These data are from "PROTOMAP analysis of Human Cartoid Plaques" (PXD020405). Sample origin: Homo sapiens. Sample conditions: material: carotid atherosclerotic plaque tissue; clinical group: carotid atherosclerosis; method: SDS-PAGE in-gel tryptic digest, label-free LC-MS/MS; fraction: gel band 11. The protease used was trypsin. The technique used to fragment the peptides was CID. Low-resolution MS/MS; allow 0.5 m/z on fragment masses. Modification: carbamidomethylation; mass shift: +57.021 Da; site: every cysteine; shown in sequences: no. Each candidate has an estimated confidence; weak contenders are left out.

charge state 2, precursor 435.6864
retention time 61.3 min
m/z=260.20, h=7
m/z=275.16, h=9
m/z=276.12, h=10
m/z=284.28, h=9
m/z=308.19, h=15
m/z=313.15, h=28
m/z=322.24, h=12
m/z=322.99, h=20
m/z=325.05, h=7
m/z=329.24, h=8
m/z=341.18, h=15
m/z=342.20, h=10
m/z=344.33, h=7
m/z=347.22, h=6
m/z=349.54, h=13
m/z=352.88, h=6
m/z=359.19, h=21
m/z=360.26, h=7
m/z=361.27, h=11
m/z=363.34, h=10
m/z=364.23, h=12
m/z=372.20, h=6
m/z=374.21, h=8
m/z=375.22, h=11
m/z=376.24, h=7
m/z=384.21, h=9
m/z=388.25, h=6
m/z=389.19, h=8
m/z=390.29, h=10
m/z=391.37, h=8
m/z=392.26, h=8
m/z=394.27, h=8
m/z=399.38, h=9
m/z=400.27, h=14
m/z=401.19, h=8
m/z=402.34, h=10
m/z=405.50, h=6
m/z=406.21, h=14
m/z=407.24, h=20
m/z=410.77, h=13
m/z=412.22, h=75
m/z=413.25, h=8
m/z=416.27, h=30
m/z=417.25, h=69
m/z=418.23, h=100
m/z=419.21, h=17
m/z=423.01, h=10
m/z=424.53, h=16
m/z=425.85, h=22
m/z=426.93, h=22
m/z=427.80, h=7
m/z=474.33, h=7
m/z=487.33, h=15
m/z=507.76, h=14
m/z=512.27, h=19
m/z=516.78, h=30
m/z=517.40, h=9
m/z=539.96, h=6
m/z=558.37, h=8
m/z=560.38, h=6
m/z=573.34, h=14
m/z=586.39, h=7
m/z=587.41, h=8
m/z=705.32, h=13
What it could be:
* GTEAAGAM(+15.99)F [98%]
Mods: oxidation on M8
Elemental formula: C36H55N9O14S
Calculated monoisotopic mass: 869.3589 Da
Backbone bonds with an ion: 4 of 8
Measured neutral mass: 869.358 Da
Specificity: one end was not made by the enzyme
Matched peaks: 313.15: y2, 384.21: y3, 512.27: y5, 359.19: b4, 487.33: b6, 558.37: b7, 705.32: b8, 341.18: b4-H2O, 412.22: b5-H2O, 260.20: a3, 426.93: precursor-H2O^2, 360.26: b4 13C, 413.25: b5-H2O 13C